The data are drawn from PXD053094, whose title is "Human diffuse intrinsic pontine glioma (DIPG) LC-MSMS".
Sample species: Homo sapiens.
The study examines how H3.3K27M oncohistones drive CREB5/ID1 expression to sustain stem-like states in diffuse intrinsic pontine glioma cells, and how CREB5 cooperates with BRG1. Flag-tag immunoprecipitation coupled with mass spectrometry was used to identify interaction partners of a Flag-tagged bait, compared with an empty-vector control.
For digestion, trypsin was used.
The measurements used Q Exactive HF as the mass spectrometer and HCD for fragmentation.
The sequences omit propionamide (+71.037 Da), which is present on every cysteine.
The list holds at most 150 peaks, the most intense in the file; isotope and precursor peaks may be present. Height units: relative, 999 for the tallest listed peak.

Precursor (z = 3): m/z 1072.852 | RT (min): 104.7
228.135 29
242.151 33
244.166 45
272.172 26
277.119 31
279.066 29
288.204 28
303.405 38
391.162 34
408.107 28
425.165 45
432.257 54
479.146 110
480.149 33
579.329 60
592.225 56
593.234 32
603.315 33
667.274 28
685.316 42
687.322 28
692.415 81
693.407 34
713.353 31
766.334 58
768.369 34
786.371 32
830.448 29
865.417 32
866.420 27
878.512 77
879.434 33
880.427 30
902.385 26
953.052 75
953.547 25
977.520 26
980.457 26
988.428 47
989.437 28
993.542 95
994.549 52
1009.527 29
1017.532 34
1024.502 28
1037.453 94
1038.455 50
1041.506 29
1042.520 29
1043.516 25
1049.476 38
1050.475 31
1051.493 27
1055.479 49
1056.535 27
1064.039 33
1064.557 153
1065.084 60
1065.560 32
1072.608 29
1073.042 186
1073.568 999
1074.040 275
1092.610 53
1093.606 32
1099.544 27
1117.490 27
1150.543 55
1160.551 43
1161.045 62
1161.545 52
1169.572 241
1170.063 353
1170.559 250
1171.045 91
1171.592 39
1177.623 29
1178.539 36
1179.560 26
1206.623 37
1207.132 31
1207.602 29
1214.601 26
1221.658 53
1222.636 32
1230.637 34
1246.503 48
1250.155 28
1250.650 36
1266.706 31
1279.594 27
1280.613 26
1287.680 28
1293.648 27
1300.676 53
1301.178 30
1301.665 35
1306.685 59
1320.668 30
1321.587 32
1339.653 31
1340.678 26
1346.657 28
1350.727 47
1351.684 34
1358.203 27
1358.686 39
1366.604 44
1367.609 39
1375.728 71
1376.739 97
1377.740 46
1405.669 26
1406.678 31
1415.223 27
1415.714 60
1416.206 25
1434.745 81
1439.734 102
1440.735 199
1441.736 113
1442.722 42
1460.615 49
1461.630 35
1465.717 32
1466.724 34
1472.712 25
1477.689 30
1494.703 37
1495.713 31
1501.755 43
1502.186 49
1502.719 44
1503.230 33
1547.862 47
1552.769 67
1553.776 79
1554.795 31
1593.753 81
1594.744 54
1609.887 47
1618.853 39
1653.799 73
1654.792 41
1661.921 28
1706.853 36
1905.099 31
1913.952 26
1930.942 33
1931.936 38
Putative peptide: FEFQDVIPPDDFLTSDEEVDSVLFGSLR, probability 99%
Modifications: none
Molecular formula: C146H214N32O50
Calculated monoisotopic mass: 3215.5187 Da
Intensity explained: 26%
Protein match: Helicase-like transcription factor (HLTF, Q14527)
Location: 37-64
Order taken from the database: F1-E2, F3-D5, P8-D11, F12-L13, D16-E17, S21-V22, G25-S26, L27-R28
Fragment ions:
277.119  b(2)
288.204  y(2)
391.162  internal FQD
425.165  internal PPDD
432.257  y(4)
579.329  y(5)
667.274  b(5)
692.415  y(6)
766.334  b(6)
768.369  y(14)-NH3^2+
878.512  y(8)
879.434  b(7)
993.542  y(9)
994.549  y(9) isotope
1092.610  y(10)
1093.606  y(10) isotope
1160.551  y(21)-H2O^2+
1161.045  y(21)-H2O^2+ isotope
1161.545  y(21)-H2O^2+ 2nd isotope
1169.572  y(21)^2+
1170.063  y(21)^2+ isotope
1170.559  y(21)^2+ 2nd isotope
1221.658  y(11)
1465.717  y(13)
1466.724  y(13) isotope
1552.769  y(14)
1553.776  y(14) isotope
1653.799  y(15)
1654.792  y(15) isotope
1913.952  y(17)